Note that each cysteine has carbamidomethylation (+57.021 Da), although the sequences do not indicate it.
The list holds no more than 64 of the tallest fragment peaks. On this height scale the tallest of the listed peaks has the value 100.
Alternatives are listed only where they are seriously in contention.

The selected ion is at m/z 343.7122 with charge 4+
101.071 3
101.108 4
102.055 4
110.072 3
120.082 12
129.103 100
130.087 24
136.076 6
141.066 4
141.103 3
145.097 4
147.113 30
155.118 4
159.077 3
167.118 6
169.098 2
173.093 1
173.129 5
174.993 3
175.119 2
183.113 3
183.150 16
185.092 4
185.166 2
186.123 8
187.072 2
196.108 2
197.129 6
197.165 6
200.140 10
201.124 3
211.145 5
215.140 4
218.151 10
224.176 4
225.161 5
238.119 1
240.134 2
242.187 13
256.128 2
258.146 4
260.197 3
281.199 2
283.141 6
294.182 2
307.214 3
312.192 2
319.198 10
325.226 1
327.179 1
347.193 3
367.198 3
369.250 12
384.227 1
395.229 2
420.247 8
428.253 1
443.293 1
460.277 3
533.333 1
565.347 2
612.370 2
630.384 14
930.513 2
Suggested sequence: KLTVDGKPITTAK (prob. 99%)
Elemental formula: C61H110N16O19
Calculated monoisotopic mass: 1370.8133 Da
Explained intensity: 58%
Backbone bonds with an ion: 7 of 12
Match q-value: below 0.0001
Source protein: Methionine--tRNA ligase (metG, A0A0B7GWC0)
Position in protein: 755-767
Neutral mass: 1370.820 Da
Stretches of unproven order: K1-L2, T3-K7
Peak identities:
mz,ion
129.10,y1-H2O
147.11,y1
130.09,y1-NH3
630.38,y6
242.19,b2
218.15,y2
200.14,y2-H2O
319.20,y3
420.25,y4
225.16,b2-NH3
224.18,b2-H2O
101.11,a1
201.12,y2-NH3
294.18,internal-PIT-H2O
312.19,internal-PIT
612.37,y6-H2O
325.23,b3-H2O
533.33,y5

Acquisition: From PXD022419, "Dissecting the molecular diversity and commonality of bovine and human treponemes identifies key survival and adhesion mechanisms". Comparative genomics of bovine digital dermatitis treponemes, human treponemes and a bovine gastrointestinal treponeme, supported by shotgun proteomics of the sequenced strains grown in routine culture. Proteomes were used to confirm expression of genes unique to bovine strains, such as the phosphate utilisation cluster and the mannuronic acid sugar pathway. Sample conditions: material: cell pellet. Cleavage enzyme: trypsin. Tandem mass spectra were obtained on Q Exactive.